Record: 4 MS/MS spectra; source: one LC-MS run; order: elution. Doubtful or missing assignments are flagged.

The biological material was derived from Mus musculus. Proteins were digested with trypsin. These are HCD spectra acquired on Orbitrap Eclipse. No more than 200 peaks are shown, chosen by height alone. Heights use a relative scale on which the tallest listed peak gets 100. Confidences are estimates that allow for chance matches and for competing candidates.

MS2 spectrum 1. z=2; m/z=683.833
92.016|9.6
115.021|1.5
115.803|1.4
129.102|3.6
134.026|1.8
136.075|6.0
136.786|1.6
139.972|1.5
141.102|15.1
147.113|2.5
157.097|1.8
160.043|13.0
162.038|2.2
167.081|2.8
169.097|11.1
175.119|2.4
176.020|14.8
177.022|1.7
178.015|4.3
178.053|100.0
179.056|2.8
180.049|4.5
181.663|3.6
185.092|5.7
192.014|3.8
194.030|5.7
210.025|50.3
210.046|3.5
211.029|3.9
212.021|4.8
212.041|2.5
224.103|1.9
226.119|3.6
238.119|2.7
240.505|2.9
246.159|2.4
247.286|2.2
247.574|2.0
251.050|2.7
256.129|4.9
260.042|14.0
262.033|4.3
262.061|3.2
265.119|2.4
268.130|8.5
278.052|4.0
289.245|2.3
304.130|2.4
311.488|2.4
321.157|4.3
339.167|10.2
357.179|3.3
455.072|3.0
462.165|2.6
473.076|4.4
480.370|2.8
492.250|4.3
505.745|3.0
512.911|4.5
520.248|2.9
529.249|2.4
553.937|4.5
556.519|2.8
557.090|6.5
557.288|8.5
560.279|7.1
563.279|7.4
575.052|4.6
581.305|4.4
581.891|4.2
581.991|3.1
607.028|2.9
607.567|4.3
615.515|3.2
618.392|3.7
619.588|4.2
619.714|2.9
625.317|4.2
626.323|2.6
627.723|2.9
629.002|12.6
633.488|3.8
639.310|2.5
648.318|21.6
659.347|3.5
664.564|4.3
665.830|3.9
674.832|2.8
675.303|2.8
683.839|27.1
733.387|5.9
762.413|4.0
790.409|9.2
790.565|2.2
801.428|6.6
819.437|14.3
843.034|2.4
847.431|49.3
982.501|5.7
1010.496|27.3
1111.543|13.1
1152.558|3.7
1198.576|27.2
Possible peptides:
* APSTYGGGLS[Formyl]VSSR	0.30
* APSTYGGGLSVS[Formyl]SR	0.30
* APSTYGGGLSVSS[Formyl]R	0.30
Interpreted peaks for the first candidate: y1 (175.119); y5 (563.279); y7 (733.387); y8 (790.409); y9 (847.431); y10 (1010.496); y11 (1111.543); y12 (1198.576); y13++ (648.318); b2 (169.097); b3 (256.129); b4 (357.179); b5 (520.248); y13-H2O++ (639.310); b3-H2O (238.119); b4-H2O (339.167); a2 (141.102); a5 (492.250); p-H2O++ (674.832); p++ (683.839); Y immonium (136.075)

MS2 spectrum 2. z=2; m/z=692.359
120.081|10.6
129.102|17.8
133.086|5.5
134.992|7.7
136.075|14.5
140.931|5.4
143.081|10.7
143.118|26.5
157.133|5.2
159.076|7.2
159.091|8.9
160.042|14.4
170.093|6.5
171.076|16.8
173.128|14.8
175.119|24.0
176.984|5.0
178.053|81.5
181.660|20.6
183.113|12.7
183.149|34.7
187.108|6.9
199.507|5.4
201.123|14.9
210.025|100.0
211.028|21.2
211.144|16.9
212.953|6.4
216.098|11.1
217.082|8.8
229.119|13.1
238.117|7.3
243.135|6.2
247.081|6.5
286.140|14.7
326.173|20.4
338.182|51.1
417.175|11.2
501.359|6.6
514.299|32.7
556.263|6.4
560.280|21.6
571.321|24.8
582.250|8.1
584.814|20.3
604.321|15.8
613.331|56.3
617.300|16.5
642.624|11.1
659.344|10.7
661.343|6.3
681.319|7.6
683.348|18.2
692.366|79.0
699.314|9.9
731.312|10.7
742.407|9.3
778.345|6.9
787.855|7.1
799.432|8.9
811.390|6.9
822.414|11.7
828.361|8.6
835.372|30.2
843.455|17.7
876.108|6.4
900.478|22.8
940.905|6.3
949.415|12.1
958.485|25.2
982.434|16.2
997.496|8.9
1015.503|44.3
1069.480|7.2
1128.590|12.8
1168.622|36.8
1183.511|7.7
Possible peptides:
* GTPLDTE[Carbamidomethyl]VPLER	0.30
* GTPLDTEVPLE[Carbamidomethyl]R	0.25
* GTPLD[Carbamidomethyl]TEVPLER	0.20
* none of these	0.25
Interpreted peaks for the first candidate: y1 (175.119); y4 (514.299); y6 (799.432); y7 (900.478); y8 (1015.503); y9 (1128.590); y10++ (613.331); b2 (159.076); y8-H2O (997.496); y10-H2O++ (604.321); b3-H2O (238.117); p-H2O++ (683.348); internal PLD (326.173)

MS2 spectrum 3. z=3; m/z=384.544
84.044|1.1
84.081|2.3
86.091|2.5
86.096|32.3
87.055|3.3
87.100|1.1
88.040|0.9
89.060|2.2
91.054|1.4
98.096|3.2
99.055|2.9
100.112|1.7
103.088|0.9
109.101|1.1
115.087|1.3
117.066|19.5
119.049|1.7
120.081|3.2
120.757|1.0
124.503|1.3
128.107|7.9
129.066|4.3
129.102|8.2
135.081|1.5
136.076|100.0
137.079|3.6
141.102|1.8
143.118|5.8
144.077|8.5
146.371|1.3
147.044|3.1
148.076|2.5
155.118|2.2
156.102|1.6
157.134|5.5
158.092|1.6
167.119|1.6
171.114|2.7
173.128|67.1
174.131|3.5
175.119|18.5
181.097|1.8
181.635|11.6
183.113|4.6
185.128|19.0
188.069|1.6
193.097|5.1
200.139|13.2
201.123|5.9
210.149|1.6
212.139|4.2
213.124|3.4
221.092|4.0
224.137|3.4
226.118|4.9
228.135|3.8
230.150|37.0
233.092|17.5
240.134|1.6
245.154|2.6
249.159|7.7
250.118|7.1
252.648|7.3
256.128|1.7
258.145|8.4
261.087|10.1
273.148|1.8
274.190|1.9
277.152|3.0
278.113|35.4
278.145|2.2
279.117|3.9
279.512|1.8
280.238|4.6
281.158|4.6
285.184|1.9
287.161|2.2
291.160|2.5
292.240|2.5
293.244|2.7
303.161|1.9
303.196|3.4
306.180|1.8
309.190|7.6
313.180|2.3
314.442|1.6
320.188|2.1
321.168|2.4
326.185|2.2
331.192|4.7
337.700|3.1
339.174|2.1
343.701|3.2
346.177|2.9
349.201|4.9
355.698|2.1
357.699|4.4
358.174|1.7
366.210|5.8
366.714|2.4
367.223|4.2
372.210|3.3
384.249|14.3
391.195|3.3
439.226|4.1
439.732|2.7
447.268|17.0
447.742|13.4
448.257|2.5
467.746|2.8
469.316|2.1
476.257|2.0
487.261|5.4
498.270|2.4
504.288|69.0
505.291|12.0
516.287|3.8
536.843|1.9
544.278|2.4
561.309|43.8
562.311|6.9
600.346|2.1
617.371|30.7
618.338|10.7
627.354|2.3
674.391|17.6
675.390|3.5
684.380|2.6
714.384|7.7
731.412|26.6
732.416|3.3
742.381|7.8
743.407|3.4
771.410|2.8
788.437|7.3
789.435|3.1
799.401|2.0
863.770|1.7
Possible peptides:
* SLYNLGGSK[Carbamidomethyl]R	0.40
* [Carbamidomethyl]-SLYNLGGSKR	0.35
* none of these	0.25
Interpreted peaks for the first candidate: y1 (175.119); y3 (447.268); y3++ (224.137); y4 (504.288); y4++ (252.648); y5 (561.309); y5++ (281.158); y6 (674.391); y6++ (337.700); y7 (788.437); y8++ (476.257); b2 (201.123); y1-NH3 (158.092); y4-NH3 (487.261); y5-NH3 (544.278); y7-NH3 (771.410); b2-H2O (183.113); b3-H2O (346.177); a2 (173.128); internal LG-CO (143.118); internal LG (171.114); internal NL-CO (200.139); internal NL (228.135); internal LY-CO (249.159); internal YN-CO (250.118); internal LY (277.152); internal YN (278.113); internal LYN (391.195); L/I immonium (86.096); N immonium (87.055); Y immonium (136.076); L/I immonium isotope (87.100); Y immonium isotope (137.079); a2 isotope (174.131); internal YN isotope (279.117); y4 isotope (505.291); y5 isotope (562.311); y6 isotope (675.390); y7 isotope (789.435)

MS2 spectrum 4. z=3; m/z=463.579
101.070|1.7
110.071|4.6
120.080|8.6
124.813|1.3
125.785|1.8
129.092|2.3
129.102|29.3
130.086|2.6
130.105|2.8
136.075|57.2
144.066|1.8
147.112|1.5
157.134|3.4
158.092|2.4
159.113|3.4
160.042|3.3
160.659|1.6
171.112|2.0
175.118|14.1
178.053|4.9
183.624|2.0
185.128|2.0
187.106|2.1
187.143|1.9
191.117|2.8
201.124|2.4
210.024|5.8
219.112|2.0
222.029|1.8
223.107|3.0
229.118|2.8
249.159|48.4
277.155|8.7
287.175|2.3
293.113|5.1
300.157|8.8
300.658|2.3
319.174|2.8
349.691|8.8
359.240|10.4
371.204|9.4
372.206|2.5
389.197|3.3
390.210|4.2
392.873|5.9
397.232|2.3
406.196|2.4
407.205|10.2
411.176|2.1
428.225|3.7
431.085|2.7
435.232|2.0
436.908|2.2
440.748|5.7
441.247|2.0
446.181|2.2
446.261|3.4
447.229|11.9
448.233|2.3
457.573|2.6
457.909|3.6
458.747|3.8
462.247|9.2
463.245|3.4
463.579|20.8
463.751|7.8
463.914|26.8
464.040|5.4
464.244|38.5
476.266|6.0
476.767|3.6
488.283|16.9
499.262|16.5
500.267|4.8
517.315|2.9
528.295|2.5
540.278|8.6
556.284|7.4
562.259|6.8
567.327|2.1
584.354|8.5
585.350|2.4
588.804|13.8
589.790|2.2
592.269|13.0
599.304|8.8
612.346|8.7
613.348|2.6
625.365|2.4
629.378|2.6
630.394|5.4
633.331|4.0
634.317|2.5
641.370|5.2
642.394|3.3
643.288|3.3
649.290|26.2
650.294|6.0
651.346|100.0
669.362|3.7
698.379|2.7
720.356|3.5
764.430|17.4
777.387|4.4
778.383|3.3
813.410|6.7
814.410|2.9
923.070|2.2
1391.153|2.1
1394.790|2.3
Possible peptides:
* RVDQLKSD[Carbamidomethyl]QSR	0.65
* none of these	0.35
Interpreted peaks: y1 (175.118); y3 (390.210); y4 (562.259); y5 (649.290); y6 (777.387); y6++ (389.197); b3 (371.204); b4 (499.262); b5 (612.346); y1-NH3 (158.092); b2-NH3++ (120.080); a5 (584.354); p-H2O+++ (457.573); p-NH3+++ (457.909); p+++ (463.579); Q immonium (101.070); b3 isotope (372.206); p+++ isotope (463.914); p+++ 2nd isotope (464.244); b4 isotope (500.267); b5 isotope (613.348); y5 isotope (650.294); y6 isotope (778.383)